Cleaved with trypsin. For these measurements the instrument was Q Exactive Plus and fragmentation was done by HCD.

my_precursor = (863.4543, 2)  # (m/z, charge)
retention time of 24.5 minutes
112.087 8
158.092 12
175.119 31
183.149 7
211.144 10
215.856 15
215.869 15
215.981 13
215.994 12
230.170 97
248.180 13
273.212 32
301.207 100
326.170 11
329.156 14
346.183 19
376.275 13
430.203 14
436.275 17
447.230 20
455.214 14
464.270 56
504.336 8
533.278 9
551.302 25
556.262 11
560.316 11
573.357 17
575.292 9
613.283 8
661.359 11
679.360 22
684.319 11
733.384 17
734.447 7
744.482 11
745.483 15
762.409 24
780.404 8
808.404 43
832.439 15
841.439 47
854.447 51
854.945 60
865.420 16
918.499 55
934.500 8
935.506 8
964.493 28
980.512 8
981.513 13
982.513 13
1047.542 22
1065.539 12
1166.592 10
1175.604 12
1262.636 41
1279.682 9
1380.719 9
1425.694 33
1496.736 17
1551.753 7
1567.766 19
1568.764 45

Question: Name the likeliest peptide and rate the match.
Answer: (tmt)-AYSQEGVTTLTGGGR (prob. 99%)

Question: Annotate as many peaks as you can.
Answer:
301.207	b1
230.170	whole tag
854.945	precursor-NH3(2+)
464.270	b2
918.499	y10
854.447	precursor-H2O(2+)
808.404	b5
1262.636	y13
1425.694	y14
273.212	a1
175.119	y1
964.493	b7
551.302	b3
762.409	y8
679.360	b4
1047.542	y11
447.230	y5
346.183	y4
436.275	a2
865.420	b6
329.156	y4-NH3
430.203	y5-NH3
1065.539	b8
158.092	y1-NH3
1175.604	y12
661.359	y7
560.316	y6
1166.592	b9
1279.682	b10
1380.719	b11
112.087	imm R-NH3
780.404	a5